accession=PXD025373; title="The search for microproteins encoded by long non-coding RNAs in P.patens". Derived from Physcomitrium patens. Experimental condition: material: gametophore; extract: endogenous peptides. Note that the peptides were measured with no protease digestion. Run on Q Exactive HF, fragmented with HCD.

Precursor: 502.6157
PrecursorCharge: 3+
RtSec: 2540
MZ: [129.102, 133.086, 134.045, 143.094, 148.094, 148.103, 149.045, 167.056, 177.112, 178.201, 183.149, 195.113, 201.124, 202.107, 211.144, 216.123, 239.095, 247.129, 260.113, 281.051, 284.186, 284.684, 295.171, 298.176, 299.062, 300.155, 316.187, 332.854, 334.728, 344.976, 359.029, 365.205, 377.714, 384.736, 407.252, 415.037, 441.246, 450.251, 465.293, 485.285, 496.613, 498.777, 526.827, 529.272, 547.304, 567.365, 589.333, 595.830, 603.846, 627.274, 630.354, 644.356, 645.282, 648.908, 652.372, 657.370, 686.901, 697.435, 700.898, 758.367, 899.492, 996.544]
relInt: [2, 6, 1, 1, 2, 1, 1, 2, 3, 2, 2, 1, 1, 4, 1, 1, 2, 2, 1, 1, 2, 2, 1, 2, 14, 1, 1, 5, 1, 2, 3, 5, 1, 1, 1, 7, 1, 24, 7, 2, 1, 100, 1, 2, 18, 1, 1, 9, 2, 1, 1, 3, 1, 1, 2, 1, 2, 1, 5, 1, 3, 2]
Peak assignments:
y3	316.19
b5	529.27
b6	657.37
b8	899.49
b8++	450.25
b9	996.54
b9++	498.78
b10++	547.30
b11++	595.83
b12++	644.36
b13++	700.90
y2-H2O	201.12
y3-H2O	298.18
y6-H2O	589.33
y13-H2O++	686.90
b8-H2O++	441.25
parent-H2O+++	496.61
internal PL-CO	183.15
internal PP	195.11
internal PL	211.14
Proposed sequence: DARSVKLEPPPPLS
Est. probability: 99%
Molecular formula: C67H112N18O21 | Calculated monoisotopic mass: 1504.8249 Da | Backbone bonds with an ion: 8 of 13